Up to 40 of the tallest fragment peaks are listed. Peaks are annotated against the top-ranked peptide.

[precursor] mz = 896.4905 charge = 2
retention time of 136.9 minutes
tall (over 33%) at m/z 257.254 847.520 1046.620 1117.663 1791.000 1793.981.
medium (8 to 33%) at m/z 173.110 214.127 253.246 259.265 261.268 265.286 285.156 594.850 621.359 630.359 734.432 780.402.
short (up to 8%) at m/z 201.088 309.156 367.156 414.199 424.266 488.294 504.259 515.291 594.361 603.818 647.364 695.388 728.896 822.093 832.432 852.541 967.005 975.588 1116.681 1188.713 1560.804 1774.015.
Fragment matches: 621.359 b3+ | 734.432 b4+ | 847.520 b5+ | 975.588 b6+ | 1046.620 b7+ | 1117.663 b8+ | 1188.713 b9+ | 285.156 internal AAAA
Candidates:
  [TMTpro]-STQLLQAAAAEASLN [very strong]
PTMs: a TMTpro tag on the N-terminus
Formula: C70[13C]7H131N19[15N]2O27
Precursor mass error: -1.9 ppm
Explained intensity: 30%

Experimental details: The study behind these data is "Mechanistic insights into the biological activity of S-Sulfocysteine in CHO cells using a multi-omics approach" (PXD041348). Derived from Cricetulus griseus. Experimental condition: run type: fraction series; strain: CHO-K1 GS; material: cells; extract: tryptic peptides, high pH reversed-phase fraction; fraction: fraction 2. Cleavage enzyme: trypsin. Instrument of acquisition: timsTOF Pro.